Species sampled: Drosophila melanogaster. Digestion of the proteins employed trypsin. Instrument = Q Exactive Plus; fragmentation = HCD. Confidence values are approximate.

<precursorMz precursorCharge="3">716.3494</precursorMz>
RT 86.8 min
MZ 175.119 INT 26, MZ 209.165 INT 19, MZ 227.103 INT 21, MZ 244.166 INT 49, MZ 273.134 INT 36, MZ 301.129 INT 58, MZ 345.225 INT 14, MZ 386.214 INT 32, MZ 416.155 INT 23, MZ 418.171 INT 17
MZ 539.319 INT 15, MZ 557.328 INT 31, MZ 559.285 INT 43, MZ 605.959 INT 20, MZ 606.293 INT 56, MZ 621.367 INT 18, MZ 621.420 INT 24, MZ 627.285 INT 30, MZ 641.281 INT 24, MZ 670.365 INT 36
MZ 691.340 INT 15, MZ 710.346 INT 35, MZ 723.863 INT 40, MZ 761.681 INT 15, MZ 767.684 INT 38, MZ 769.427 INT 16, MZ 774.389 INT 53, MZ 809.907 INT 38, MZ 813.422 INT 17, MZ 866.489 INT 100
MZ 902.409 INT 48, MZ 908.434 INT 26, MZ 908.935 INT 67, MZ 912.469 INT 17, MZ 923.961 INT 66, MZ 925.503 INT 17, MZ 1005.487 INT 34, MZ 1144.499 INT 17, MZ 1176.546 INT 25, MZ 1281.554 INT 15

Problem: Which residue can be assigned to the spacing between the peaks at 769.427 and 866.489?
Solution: The gap is 97.062, which matches proline (P), residue mass 97.053.

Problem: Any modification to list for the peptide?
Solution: None.

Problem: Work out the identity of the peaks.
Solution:
175.119 y1+ +R
386.214 y4+ +PGG
670.365 y8+
769.427 y9+ +V
866.489 y10+ +P
723.863 y18++
774.389 y19++ +T
809.907 y20++ +A
923.961 y22++ +DL
1005.487 y23++ +Y
301.129 b2+ +HY
416.155 b3+ +D
1144.499 b13+
1281.554 b14+ +H
641.281 b14++
273.134 a2+
710.346 precursor-H2O+++

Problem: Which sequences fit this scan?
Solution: HYDLATGGAGSGGHPVGGGLPGGR 99%